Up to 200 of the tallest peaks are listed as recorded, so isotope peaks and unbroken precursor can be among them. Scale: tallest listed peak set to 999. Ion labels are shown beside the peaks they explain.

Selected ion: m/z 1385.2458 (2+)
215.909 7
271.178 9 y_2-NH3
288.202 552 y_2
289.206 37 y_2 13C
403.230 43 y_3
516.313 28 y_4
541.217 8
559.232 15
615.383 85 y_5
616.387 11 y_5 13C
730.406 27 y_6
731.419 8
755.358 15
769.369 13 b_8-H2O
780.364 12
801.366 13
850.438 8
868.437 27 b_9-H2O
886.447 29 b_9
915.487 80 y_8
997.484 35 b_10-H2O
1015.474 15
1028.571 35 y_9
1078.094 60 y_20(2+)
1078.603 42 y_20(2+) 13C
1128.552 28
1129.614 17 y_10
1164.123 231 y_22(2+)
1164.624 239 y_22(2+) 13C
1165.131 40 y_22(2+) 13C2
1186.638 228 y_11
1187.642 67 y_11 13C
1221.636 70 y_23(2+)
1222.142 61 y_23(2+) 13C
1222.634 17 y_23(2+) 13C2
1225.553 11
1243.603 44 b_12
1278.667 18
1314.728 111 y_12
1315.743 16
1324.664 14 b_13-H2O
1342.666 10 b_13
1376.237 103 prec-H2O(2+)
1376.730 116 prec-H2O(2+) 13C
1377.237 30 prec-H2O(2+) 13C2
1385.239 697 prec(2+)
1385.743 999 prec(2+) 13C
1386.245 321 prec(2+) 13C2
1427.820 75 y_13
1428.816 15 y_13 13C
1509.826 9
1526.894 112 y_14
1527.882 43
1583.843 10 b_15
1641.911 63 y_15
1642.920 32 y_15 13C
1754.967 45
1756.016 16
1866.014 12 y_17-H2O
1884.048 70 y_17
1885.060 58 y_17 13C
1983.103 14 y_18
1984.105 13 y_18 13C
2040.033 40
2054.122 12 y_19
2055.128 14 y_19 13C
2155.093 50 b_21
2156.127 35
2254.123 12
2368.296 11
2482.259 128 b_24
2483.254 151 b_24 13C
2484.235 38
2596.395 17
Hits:
1) LTLN[+0.9840]GDTAVELDVLKGTLGQDVIDIR (very high)
Molecular formula: C120H205N31O43; Monoisotopic mass: 2768.4808 Da; Mass error: -1.3 ppm; Cleavages seen: 19 of 25; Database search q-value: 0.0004; Source protein: Citrate synthase (gltA, P0ABH7); Location: 8-33

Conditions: This one is from Escherichia coli. Recorded for this sample: strain: K-12; material: cell pellet; medium: M9 minimal medium with glucose. The protease used was trypsin. Setup: Q Exactive Plus, HCD.